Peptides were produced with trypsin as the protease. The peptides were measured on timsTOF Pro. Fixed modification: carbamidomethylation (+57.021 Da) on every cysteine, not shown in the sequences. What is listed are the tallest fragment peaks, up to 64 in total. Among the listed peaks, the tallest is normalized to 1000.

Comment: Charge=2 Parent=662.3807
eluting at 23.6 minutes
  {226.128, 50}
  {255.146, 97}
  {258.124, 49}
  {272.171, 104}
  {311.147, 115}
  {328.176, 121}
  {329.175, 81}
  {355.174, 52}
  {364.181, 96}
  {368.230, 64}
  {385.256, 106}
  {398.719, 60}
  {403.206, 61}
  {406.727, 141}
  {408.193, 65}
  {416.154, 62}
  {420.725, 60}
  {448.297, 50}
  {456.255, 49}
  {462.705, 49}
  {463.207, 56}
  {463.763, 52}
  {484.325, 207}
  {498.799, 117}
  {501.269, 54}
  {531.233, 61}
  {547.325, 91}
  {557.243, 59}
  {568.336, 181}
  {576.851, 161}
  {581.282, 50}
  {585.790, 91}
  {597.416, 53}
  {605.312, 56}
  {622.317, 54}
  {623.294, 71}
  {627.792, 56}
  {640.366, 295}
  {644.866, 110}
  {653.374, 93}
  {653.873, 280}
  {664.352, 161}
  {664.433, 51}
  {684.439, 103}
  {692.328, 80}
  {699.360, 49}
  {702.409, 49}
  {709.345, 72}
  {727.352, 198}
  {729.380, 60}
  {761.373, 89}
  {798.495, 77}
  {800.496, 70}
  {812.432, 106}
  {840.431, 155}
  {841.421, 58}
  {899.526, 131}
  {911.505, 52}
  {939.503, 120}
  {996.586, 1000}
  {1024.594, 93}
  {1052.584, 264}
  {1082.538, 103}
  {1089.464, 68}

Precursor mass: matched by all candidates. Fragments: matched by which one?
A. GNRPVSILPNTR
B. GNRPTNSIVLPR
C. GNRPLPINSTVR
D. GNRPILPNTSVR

Candidate B. Compare the matched b and y ions: 5 for A, 17 for B, 5 for C and 5 for D.

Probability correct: 0.99
Matched peaks: 272.171 y2; 385.256 y3; 484.325 y4; 597.416 y5; 684.439 y6; 798.495 y7; 899.526 y8; 996.586 y9; 498.799 y9²⁺; 576.851 y10²⁺; 328.176 b3; 727.352 b7; 364.181 b7²⁺; 840.431 b8; 420.725 b8²⁺; 939.503 b9; 1052.584 b10; 255.146 y2-NH3; 368.230 y3-NH3; 568.336 y10-NH3²⁺; 311.147 b3-NH3; 408.193 b4-NH3; 622.317 b6-H2O; 623.294 b6-NH3; 709.345 b7-H2O; 355.174 b7-H2O²⁺; 699.360 a7; 911.505 a9; 1024.594 a10; 653.374 precursor-H2O²⁺; 653.873 precursor-NH3²⁺